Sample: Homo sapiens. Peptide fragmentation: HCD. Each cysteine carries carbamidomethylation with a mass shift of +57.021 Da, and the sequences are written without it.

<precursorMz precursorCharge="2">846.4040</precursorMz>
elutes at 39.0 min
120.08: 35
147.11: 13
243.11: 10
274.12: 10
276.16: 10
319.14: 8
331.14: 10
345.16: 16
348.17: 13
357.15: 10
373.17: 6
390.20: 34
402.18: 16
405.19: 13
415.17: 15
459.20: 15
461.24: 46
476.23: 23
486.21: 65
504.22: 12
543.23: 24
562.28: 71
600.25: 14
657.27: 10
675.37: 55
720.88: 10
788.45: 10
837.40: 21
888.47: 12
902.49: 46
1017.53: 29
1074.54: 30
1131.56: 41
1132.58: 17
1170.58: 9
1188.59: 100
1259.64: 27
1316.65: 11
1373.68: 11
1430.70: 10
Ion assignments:
120.08  imm(F)
147.11  y1
243.11  GGGA internal
276.16  y2
319.14  b4
373.17  y3-NH3
390.20  y3
415.17  b6-H2O
461.24  y4
476.23  a7
486.21  b7-H2O
504.22  b7
543.23  b8-H2O
562.28  y5
600.25  b9-H2O
657.27  b10-H2O
675.37  y6
788.45  y7
837.40  p-H2O 2+
902.49  y9
1017.53  y10
1074.54  y11
1131.56  y12
1170.58  y13-H2O
1188.59  y13
1259.64  y14
1316.65  y15
1373.68  y16
1430.70  y17
First choice: GGFGGGAGGGDGGILTANEK
Confidence in the match: 99%
PTMs: none
Chemical formula: C70H110N22O27
Mass error: +1.4 ppm
Share of listed intensity explained: 85%
Cleavages seen: 16 of 19
From protein: Keratin, type I cytoskeletal 9 (KRT9, P35527)
Protein positions: 135-154
Organism: Homo sapiens
Precursor neutral mass: 1690.793 Da
Order not shown by the fragments: G1-F3